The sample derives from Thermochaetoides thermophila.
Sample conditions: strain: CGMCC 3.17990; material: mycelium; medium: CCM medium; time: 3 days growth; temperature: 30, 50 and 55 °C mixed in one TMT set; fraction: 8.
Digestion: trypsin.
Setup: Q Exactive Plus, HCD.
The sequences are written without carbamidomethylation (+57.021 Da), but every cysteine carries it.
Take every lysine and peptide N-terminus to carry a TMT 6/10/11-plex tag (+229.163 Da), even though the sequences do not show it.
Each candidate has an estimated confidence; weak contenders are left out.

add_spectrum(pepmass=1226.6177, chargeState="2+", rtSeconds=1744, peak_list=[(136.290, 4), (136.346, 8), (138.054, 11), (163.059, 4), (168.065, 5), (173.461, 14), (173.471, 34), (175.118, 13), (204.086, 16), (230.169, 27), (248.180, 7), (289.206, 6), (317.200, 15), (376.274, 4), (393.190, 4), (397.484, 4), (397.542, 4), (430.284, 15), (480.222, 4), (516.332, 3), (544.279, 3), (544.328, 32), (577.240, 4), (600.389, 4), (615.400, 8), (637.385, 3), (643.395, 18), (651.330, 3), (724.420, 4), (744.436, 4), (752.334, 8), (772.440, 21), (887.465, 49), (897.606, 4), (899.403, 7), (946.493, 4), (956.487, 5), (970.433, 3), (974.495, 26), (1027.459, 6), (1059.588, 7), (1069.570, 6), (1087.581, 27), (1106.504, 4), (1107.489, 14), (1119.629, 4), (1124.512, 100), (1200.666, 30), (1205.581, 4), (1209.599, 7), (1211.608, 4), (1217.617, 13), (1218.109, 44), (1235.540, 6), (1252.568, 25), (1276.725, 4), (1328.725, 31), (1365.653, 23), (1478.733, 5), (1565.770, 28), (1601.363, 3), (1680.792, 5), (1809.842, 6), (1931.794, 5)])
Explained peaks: 175.118 y1 +R | 393.190 y3 +SM | 480.222 y4 +S | 752.334 y7 +SAN | 899.403 y8 +F | 970.433 y9 +A | 1027.459 y10 +G | 1124.512 y11 +P | 1252.568 y12 +Q | 1365.653 y13 +L | 1478.733 y14 +I | 1565.770 y15 +S | 1680.792 y16 +D | 1809.842 y17 +E | 317.200 b1 +S | 430.284 b2 +L | 544.328 b3 +N | 643.395 b4 +V | 772.440 b5 +E | 887.465 b6 +D | 974.495 b7 +S | 1087.581 b8 +I | 1200.666 b9 +L | 1328.725 b10 +Q | 577.240 y5-NH3 | 1106.504 y11-H2O | 1107.489 y11-NH3 | 1235.540 y12-NH3 | 956.487 b7-H2O | 1069.570 b8-H2O | 289.206 a1 | 516.332 a3 | 615.400 a4 | 1059.588 a8 | 1217.617 prec-H2O²⁺ | 1218.109 prec-NH3²⁺ | 230.169 intact tag
Peptide: SLNVEDSILQPGAFSANSSMR
Certainty: 99%
Competing matches: none
Modifications: only the fixed ones | Error: -2.4 ppm | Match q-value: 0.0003 | Protein match: Nucleoporin NUP145 (NUP145, G0SAK3) | Protein positions: 702-722 | Organism: Chaetomium thermophilum | Order taken from the database: S15-N17, S19-M20